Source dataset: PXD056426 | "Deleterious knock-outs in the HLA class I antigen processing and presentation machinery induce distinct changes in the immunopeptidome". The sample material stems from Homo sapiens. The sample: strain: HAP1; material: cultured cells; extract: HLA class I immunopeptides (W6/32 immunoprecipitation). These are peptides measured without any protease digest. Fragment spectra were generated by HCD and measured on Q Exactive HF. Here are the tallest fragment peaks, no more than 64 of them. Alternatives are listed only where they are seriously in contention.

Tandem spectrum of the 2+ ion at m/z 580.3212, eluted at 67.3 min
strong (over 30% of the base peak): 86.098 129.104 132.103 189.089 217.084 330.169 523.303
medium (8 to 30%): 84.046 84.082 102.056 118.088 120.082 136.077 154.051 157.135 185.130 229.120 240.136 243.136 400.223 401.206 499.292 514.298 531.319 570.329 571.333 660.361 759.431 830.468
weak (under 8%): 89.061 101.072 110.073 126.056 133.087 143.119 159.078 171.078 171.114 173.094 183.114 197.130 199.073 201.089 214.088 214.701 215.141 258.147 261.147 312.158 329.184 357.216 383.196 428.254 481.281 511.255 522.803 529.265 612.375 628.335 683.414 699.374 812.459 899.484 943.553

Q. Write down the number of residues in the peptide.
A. Number of residues: 11.

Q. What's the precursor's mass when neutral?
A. The neutral mass is 1158.628 Da, from (m/z − 1.00728) × 2.

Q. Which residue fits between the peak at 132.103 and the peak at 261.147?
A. Gap: 129.044 | Match: glutamate (E) | Residue mass: 129.043

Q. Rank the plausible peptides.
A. SELAVEKAAEL (confidence 99%)

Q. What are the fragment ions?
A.
132.103	y1
261.147	y2
531.319	y5
660.361	y6
759.431	y7
830.468	y8
943.553	y9
217.084	b2
330.169	b3
401.206	b4
899.484	b9
243.136	y2-H2O
812.459	y8-H2O
199.073	b2-H2O
312.158	b3-H2O
383.196	b4-H2O
189.089	a2
143.119	internal AV-CO
157.135	internal LA-CO
171.114	internal AV
173.094	internal AE-CO
185.130	internal LA
201.089	internal AE
229.120	internal VE
240.136	internal EK-H2O
258.147	internal EK
329.184	internal EKA
357.216	internal VEK
400.223	internal EKAA
428.254	internal AVEK
84.046	imm. E-H2O
84.082	imm. K-NH3
86.098	imm. L/I
102.056	imm. E

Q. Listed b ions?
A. b2, b3, b4 and b9.

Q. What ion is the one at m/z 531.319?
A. At m/z 531.319 the ion is y5, which denotes the last 5 residues (KAAEL), charge 1+.